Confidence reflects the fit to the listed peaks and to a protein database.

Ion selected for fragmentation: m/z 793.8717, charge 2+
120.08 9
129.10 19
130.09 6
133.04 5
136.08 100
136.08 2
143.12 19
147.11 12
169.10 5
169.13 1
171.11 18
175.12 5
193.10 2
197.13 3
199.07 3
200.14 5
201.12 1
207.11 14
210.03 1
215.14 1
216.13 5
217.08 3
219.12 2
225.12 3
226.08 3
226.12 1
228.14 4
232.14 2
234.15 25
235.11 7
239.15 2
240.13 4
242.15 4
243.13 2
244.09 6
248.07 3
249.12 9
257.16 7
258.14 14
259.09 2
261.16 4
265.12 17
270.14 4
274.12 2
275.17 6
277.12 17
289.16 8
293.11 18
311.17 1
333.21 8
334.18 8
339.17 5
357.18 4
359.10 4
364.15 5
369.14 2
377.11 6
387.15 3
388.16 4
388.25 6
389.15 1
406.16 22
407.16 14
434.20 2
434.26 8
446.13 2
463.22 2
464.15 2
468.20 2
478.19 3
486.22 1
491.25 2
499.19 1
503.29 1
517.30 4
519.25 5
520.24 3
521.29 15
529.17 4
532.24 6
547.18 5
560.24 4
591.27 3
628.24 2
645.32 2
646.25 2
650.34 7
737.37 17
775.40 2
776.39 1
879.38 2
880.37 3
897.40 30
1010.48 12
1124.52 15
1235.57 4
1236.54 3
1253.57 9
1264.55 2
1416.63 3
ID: VAYENLC[Carbamidomethyl]SESTVSK, probability 99%
Mods: carbamidomethylation on C7 | Theoretical neutral mass: 1585.7294 Da | Precursor mass error: -0.3 ppm | Share of listed intensity explained: 70% | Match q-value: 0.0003 | Protein: Ribonuclease 3 (rnc, Q73NX5) | Protein positions: 233-246 | Species: Treponema denticola | Stretches of unproven order: V1-A2
Annotated peaks: {"y1-H2O+": 129.10, "y1-NH3+": 130.09, "imm C(cam)": 133.04, "imm Y": 136.08, "a2+": 143.12, "y1+": 147.11, "b2+": 171.11, "int SE-H2O": 199.07, "int NL-CO": 200.14, "int TV": 201.12, "int AY-CO": 207.11, "y2-H2O+": 216.13, "int SE": 217.08, "int EN-H2O": 226.08, "int NL": 228.14, "y2+": 234.15, "int AY": 235.11, "int EN": 244.09, "int C[Carbamidomethyl]S": 248.07, "int YE-CO": 265.12, "int LC[Carbamidomethyl]": 274.12, "int YE": 293.11, "y3+": 333.21, "b3+": 334.18, "int ENL-H2O": 339.17, "int ENL": 357.18, "int C[Carbamidomethyl]SE-H2O": 359.10, "int AYE": 364.15, "int C[Carbamidomethyl]SE": 377.11, "int NLC[Carbamidomethyl]": 388.16, "int YEN-H2O": 389.15, "int YEN": 407.16, "y4+": 434.26, "b4+": 463.22, "int C[Carbamidomethyl]SES": 464.15, "int AYEN": 478.19, "y5-H2O+": 503.29, "int YENL": 520.24, "y5+": 521.29, "b5-NH3+": 560.24, "y6+": 650.34, "y7+": 737.37, "y8-H2O+": 879.38, "y8-NH3+": 880.37, "y8+": 897.40, "y9+": 1010.48, "y10+": 1124.52, "y11+": 1253.57, "y12+": 1416.63}

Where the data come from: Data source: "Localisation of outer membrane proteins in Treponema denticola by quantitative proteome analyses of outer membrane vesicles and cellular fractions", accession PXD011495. Source organism: Treponema denticola ATCC 35405. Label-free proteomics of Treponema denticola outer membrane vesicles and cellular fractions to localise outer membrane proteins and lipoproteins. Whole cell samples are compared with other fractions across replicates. Recorded for this sample: strain: ATCC 35405. Enzyme used for proteolysis: trypsin. Mass spectrometer: Q Exactive. Fragmentation method: HCD.